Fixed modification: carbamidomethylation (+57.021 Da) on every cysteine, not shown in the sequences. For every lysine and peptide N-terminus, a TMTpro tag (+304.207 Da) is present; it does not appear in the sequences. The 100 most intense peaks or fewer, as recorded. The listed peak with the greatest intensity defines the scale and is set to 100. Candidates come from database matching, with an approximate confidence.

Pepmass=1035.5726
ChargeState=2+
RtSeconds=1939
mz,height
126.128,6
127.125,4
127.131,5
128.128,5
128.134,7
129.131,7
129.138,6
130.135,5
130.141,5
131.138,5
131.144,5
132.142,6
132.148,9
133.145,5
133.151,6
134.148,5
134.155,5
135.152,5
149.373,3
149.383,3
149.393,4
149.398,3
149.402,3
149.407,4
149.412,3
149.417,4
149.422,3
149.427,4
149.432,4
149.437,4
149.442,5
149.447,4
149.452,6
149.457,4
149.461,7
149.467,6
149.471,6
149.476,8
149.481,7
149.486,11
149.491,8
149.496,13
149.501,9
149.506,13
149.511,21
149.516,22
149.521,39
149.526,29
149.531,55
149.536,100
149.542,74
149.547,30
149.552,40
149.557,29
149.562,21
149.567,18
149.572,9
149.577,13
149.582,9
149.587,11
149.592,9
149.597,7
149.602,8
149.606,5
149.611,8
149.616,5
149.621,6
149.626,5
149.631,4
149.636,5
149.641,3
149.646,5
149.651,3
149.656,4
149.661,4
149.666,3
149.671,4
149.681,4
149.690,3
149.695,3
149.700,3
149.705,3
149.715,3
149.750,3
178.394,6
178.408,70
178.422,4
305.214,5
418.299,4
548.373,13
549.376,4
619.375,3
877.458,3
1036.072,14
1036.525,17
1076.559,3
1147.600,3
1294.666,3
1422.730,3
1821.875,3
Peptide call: LNSPEETAFQTPK
Estimated probability: 0.90
Modifications: only the fixed ones; Chemical formula: C80[13C]14H150N18[15N]4O29; Calculated mass: 2069.1290 Da; Error: +0.8 ppm; Matched intensity: 13%; Bonds covered: 3 of 12; Protein match: Nucleoporin NDC1 (NDC1, Q9BTX1); Protein positions: 404-416; Species: Homo sapiens; Precursor neutral mass: 2069.131 Da
Fragment assignments: 548.373 y2; 418.299 b1; 619.375 b3; 305.214 intact tag; 126.128 reporter; 127.125 reporter; 127.131 reporter; 128.128 reporter; 128.134 reporter; 129.131 reporter; 129.138 reporter; 130.135 reporter; 130.141 reporter; 131.138 reporter; 131.144 reporter; 132.142 reporter; 132.148 reporter; 133.145 reporter; 133.151 reporter; 134.148 reporter; 134.155 reporter; 135.152 reporter; 549.376 y2 isotope

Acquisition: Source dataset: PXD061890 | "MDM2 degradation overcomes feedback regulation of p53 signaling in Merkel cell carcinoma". This one is from Homo sapiens. The sample was digested using trypsin. For these measurements the instrument was Orbitrap Fusion Lumos and fragmentation was done by HCD.